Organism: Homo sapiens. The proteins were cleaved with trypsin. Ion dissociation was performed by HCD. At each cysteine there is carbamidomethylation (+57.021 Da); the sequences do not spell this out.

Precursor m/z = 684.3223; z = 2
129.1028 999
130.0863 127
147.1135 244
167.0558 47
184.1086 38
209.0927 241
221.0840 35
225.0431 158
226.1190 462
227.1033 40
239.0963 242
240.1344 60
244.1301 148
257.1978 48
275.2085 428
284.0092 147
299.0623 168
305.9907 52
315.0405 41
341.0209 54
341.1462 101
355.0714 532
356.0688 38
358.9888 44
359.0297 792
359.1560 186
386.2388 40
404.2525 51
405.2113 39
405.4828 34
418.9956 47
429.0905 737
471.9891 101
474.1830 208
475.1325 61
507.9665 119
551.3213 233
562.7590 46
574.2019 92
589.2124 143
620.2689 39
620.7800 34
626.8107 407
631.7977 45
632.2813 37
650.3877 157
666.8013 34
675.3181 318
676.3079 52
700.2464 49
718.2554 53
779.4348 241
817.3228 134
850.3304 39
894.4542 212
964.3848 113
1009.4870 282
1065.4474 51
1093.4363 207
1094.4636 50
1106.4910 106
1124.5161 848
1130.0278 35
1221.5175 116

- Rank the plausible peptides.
  DKDDDEVFEKK, probability 99%

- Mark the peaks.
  {"y1-H2O": 129.1028, "y1-NH3": 130.0863, "y1": 147.1135, "b2-H2O": 226.1190, "b2-NH3": 227.1033, "b2": 244.1301, "y2-H2O": 257.1978, "y2": 275.2085, "b3-H2O": 341.1462, "b3": 359.1560, "y3-H2O": 386.2388, "y3": 404.2525, "int. FEK": 405.2113, "b4": 474.1830, "int. DDDE": 475.1325, "y4": 551.3213, "y9^2": 562.7590, "b5": 589.2124, "y10^2": 626.8107, "y5": 650.3877, "parent-H2O^2": 675.3181, "b6-H2O": 700.2464, "b6": 718.2554, "y6": 779.4348, "b7": 817.3228, "y7": 894.4542, "b8": 964.3848, "y8": 1009.4870, "a9": 1065.4474, "b9": 1093.4363, "y9": 1124.5161, "b10": 1221.5175}

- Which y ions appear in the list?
  y1, y2, y3, y4, y5, y6, y7, y8, y9 and y10.

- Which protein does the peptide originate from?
  Eukaryotic translation initiation factor 4 gamma 1 (EIF4G1, Q04637), residues 854 to 864.

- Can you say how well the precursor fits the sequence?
  The error is +3.5 ppm relative to the theoretical m/z of 684.3199.

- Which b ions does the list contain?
  b2, b3, b4, b5, b6, b7, b8, b9 and b10.